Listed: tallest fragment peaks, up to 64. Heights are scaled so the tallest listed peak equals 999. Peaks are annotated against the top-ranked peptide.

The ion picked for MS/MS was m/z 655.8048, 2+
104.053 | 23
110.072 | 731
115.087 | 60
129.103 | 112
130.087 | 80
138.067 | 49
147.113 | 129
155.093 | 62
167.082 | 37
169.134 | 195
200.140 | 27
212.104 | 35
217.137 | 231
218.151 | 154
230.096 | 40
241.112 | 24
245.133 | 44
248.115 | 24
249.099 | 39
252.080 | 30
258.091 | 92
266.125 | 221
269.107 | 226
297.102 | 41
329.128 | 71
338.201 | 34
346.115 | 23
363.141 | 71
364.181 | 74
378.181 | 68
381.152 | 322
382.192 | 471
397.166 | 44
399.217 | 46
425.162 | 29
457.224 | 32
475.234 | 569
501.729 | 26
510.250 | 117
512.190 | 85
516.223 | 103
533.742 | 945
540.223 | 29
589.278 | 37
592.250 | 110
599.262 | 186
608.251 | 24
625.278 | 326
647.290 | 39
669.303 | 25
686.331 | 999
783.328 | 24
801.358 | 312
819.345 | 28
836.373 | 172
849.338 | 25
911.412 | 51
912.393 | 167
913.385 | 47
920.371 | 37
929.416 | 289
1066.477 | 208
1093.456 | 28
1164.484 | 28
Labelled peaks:
y6 686.331
y9^2 533.742
Imm-H 110.072
y4 475.234
b3 382.192
b5 625.278
internal HQD 381.152
y7 801.358
y8 929.416
a2 217.137
internal MH 269.107
internal HQ 266.125
y9 1066.477
y10^2 599.262
b7 836.373
y8-NH3 912.393
y2 218.151
y1 147.113
b4 510.250
y1-H2O 129.103
internal PC[Carbamidomethyl] 258.091
internal MHQD 512.190
y1-NH3 130.087
b3-H2O 364.181
internal PC[Carbamidomethyl]A 329.128
y3 378.181
y8-H2O 911.412
internal MHQ 397.166
b2 245.133
internal PC[Carbamidomethyl]-CO 230.096
parent-NH3^2 647.290
y5 589.278
internal PN 212.104
y4-H2O 457.224
internal PNPC[Carbamidomethyl]A 540.223
b7-NH3 819.345
b9 1093.456
y2-H2O 200.140
y6-NH3 669.303
internal MH-CO 241.112
b5-NH3 608.251
Imm-M 104.053
Proposed sequence: IMHQDPNPC[Carbamidomethyl]AK
Posterior probability: 99%
Mods: carbamidomethylation on C9 | Molecular formula: C54H87N17O17S2 | Explained intensity: 87% | Cleavages seen: 10 of 10 | Neutral mass: 1309.595 Da

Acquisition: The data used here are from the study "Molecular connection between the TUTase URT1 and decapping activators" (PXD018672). Biological source: Arabidopsis thaliana. Arabidopsis plants expressing tagged URT1 or a mutant form (m1URT1) were used for immunoprecipitation with formaldehyde crosslinking, followed by LC-MS/MS to find URT1 interacting proteins. Tagged-URT1 pull-downs were compared with control pull-downs from Col-0 or GFP-only plants. The sample was digested using trypsin.